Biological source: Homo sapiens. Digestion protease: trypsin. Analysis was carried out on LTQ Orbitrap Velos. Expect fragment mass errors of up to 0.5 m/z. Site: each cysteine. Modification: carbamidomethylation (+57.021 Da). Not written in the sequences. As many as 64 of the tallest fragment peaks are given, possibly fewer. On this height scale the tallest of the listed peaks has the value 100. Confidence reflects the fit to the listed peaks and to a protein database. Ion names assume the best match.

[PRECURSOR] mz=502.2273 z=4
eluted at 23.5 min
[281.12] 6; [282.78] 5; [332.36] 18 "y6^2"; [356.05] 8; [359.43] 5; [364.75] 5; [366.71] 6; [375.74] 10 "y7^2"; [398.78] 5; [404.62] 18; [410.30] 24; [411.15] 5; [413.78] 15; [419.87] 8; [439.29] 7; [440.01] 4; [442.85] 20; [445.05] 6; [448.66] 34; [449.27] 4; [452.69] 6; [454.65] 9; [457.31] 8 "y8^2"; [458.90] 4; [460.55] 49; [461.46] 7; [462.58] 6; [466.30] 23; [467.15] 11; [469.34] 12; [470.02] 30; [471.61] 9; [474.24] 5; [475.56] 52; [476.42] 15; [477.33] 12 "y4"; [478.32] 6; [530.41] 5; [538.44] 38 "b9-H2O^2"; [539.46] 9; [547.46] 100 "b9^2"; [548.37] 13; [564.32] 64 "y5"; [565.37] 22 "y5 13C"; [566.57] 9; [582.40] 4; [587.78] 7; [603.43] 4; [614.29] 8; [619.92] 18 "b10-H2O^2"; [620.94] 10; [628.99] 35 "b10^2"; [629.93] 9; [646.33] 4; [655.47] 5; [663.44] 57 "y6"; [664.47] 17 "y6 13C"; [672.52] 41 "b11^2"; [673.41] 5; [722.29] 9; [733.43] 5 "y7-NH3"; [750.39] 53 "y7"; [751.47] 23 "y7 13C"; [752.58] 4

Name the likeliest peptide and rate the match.
1. QDKHYGYNSYSVSNSEK 0.99

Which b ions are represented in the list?
b9, b10 and b11.

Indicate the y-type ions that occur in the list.
y4, y5, y6, y7 and y8.

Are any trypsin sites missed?
1, namely after K3.

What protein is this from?
Cathepsin B (CTSB, P07858), residues 221 to 237.